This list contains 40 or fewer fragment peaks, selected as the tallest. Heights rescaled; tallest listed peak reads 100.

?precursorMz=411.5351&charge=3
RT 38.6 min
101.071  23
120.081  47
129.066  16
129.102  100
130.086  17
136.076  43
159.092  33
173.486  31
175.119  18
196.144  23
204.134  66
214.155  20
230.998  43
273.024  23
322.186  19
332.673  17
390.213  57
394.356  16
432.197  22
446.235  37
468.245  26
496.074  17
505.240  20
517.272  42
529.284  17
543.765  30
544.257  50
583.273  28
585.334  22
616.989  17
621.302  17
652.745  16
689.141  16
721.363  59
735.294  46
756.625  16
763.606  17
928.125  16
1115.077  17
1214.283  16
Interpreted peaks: y2 +GK (204.134), y3 +W (390.213), y4 +D (505.240), y6 +DD (735.294), y7++ +K (432.197), b2 +GA (129.066), y1-H2O (129.102), y1-NH3 (130.086), y9-H2O++ (543.765), y9-NH3++ (544.257), a2 (101.071), imm W (159.092)
Proposed sequence: GAQLKDDDWGK
Posterior probability: 0.99
PTMs: none | Precursor mass error: +0.1 ppm | Matched intensity: 41% | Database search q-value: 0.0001 | Source protein: Ubiquitin carboxyl-terminal hydrolase (CHLRE_17g726050v5, A0A2K3CQM1) | Taxon: Chlamydomonas reinhardtii | Residues the ladder does not order: G1-A2, Q3-L4, G10-K11

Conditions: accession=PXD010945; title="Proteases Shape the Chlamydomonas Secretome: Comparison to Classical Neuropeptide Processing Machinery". The analysed material came from Chlamydomonas reinhardtii. Soluble secretome of mating Chlamydomonas reinhardtii gametes (plus and minus mixed) was analysed to find proteases and cleaved extracellular matrix proteins such as pherophorins. Proteins were fractionated by SDS-PAGE gel slices and identified by LC-MS/MS. Runs are replicate secretome preparations without a comparison between conditions. Recorded for this sample: material: soluble secretome of mating gametes; extract: SDS-PAGE gel slice, tryptic digest. Proteolytic enzyme: trypsin. Tandem mass spectra were obtained on Orbitrap Fusion.